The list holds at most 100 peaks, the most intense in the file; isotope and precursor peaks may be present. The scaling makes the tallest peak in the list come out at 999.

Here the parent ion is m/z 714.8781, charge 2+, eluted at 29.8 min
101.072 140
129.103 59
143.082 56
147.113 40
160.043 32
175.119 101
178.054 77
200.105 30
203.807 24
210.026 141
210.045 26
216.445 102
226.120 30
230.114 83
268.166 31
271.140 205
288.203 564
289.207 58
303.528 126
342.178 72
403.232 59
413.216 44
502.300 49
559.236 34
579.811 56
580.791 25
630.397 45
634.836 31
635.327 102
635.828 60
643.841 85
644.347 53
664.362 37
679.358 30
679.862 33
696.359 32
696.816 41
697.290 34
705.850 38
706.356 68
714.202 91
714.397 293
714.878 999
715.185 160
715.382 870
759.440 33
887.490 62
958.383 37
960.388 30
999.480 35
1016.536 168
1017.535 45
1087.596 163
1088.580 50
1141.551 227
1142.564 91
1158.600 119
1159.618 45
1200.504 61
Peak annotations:
175.119 y1
288.203 y2
403.232 y3
502.300 y4
630.397 y5
759.440 y6
887.490 y7
1016.536 y8
579.811 y10 2+
643.841 y11 2+
679.358 y12 2+
143.082 b2
271.140 b3
342.178 b4
413.216 b5
1141.551 b11
634.836 y11-H2O 2+
635.327 y11-NH3 2+
706.356 prec-NH3 2+
714.878 prec 2+
200.105 internal-AQ
101.072 imm. Q
289.207 y2 M+1
635.828 y11-NH3 2+ M+1
644.347 y11 2+ M+1
679.862 y12 2+ M+1
715.382 prec 2+ M+1
1017.535 y8 M+1
Leading candidate: AAQAAEQEKVDLR
Assignment confidence: 0.99
Mods: none; Molecular formula: C59H101N19O22; Calculated monoisotopic mass: 1427.7369 Da; Precursor mass error: +3.4 ppm; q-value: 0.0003; Protein: Translation initiation factor IF-2 (infB, A0ABT6THF9); Location: 900-912; Neutral mass: 1427.742 Da

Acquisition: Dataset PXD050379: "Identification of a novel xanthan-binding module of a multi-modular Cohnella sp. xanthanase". The sample was prepared from Cohnella sp. Sample details: strain: 56 VKM B-36720; genome: JAZDQE000000000; material: culture supernatant (secretome); extract: in-gel tryptic digest. For digestion, trypsin was used. Setup: Q Exactive HF, HCD.